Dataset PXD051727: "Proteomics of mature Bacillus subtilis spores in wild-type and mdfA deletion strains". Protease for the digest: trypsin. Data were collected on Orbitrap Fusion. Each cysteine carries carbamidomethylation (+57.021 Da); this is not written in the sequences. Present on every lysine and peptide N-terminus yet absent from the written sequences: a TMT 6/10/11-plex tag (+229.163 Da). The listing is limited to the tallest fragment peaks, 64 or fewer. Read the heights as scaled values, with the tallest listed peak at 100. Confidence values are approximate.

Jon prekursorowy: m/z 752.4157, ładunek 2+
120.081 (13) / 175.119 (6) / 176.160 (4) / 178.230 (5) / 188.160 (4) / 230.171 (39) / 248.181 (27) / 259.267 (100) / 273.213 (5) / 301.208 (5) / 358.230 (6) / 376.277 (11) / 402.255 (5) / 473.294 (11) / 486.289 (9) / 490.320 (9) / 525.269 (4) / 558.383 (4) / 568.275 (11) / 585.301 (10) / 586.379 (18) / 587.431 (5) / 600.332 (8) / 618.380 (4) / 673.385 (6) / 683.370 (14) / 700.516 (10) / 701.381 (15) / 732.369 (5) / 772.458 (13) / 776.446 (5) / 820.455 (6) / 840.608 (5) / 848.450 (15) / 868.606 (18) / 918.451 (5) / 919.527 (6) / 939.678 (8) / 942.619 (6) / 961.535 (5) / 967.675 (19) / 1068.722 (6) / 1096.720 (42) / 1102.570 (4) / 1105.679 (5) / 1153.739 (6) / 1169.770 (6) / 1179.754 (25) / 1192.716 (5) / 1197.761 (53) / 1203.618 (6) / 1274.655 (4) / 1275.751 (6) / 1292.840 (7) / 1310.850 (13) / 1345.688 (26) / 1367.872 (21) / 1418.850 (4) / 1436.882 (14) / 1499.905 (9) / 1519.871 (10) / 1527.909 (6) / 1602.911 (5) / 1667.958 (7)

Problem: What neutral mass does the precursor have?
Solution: From (m/z − 1.00728) × 2 we get 1502.817 Da.

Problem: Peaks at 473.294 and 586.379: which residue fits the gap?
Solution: With a residue mass of 113.084, leucine or isoleucine (L/I) matches the gap of 113.085.

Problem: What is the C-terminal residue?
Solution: The residue is arginine (R).

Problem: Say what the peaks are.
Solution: 175.119 = y1 +R, 585.301 = y5, 732.369 = y6 +F, 918.451 = y7 +W, 1102.570 = y9 +AL, 1203.618 = y10 +T, 301.208 = b1 +A, 402.255 = b2 +T, 473.294 = b3 +A, 586.379 = b4 +L, 772.458 = b5 +W, 919.527 = b6 +F, 568.275 = y5-NH3, 273.213 = a1, 558.383 = a4, 120.081 = imm F, 230.171 = whole tag

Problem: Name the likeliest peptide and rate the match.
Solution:
1) ATALWFPPSER - 90%

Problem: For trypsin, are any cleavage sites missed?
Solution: Missed sites: 0.

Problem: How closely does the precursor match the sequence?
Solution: Referenced to the computed m/z of 752.4115, the error is +5.6 ppm.